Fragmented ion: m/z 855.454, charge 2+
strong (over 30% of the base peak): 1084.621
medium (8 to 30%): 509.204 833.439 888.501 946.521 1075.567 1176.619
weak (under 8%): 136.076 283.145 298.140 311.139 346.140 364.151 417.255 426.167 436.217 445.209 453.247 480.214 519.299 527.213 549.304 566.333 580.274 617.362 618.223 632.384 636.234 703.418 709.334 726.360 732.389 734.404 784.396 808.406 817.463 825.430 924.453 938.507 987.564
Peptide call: YFDTVPVANALC(cam)VLK - confident
Modified residues: carbamidomethylation on C12 | Formula: C79H124N18O22S | Monoisotopic mass: 1708.8858 Da | Intensity explained: 58% | Bond coverage: 10 of 14 | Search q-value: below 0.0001 | Organism: Toxoplasma gondii | Measured neutral mass: 1708.893 Da
Labelled peaks: 136.076 = imm(Y), 283.145 = a2, 311.139 = b2, 346.140 = internal FDT-H2O, 364.151 = internal FDT, 426.167 = b3, 453.247 = internal PVANA, 509.204 = b4-H2O, 519.299 = y4, 527.213 = b4, 566.333 = internal PVANAL, 632.384 = y5, 703.418 = y6, 817.463 = y7, 888.501 = y8, 987.564 = y9, 1084.621 = y10

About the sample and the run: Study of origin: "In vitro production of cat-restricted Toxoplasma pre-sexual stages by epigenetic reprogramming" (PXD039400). Species listed for the study: Homo sapiens and Toxoplasma gondii RH. Recorded for this sample: strain: RH AP2XII-1 mAID / AP2XI-2 mAID; material: infected human foreskin fibroblast cells; genotype: AP2XII-1 and AP2XI-2 conditional double knockdown (auxin-inducible degron); treatment: indole-3-acetic acid (AP2 depletion); time: 48 h; medium: DMEM with 10% fetal bovine serum. Digestion was done with trypsin. Spectra from Q Exactive HF.